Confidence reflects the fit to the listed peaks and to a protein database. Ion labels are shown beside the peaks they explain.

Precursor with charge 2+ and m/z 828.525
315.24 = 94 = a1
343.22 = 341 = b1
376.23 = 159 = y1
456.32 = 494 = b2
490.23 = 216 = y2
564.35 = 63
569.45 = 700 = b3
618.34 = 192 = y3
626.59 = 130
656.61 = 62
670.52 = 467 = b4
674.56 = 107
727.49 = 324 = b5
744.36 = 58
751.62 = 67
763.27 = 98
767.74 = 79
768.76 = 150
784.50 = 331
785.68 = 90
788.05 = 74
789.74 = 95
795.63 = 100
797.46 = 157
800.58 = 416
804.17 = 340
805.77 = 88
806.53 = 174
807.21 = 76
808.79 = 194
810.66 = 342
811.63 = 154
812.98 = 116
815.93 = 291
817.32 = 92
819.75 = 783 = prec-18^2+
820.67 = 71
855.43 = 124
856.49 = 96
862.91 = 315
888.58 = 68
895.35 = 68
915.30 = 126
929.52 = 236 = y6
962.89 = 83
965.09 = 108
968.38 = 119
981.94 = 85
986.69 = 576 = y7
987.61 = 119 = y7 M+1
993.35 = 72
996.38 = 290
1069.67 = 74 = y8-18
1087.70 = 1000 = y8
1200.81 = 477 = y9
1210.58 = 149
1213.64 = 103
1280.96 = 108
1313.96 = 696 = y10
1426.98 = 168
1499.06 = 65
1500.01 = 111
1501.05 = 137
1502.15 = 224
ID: [TMT6plex]-ILLTGTPLQNK[TMT6plex] (confidence 0.65); else [TMT6plex]-LLLTGTPLQNK[TMT6plex] (confidence 0.35)
These differ only by I and L, which have the same mass.

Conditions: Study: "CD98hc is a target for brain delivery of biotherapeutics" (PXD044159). The sample was taken from Homo sapiens. The sample was digested using trypsin. Instrument: Orbitrap Fusion; fragmentation: CID. Fragment m/z values are accurate only to about 0.5.